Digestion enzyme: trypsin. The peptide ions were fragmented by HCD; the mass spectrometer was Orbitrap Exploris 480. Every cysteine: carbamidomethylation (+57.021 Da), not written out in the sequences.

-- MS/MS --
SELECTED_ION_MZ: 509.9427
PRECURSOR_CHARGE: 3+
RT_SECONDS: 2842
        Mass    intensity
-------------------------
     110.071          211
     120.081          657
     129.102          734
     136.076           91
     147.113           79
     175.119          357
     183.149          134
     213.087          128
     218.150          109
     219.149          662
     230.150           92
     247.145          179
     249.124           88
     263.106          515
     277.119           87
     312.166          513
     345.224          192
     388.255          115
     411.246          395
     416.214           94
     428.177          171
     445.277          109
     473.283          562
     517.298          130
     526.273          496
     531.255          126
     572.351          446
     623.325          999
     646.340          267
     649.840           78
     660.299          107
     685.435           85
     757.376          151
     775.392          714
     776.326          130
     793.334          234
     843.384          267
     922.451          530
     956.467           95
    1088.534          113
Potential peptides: {"TKGEPGTGDIVQAVR": "99%"}
Modifications: none
Calculated mass: 1526.8053 Da
Precursor mass error: +0.7 ppm
Explained intensity: 22%
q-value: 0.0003
Observed mass: 1526.806 Da
Ion assignments: 473.28 y4, 572.35 y5, 175.12 y1, 843.38 b9, 345.22 y3, 428.18 internal-PGTGD, 956.47 b10, 416.21 b4, 230.15 b2, 685.44 y6, 649.84 y13^2
Likely also present: EGSKFEDLPDVHR, charge 3, m/z 510.25; its peaks: 411.25 y3, 526.27 y4, 623.33 y5, 793.33 b7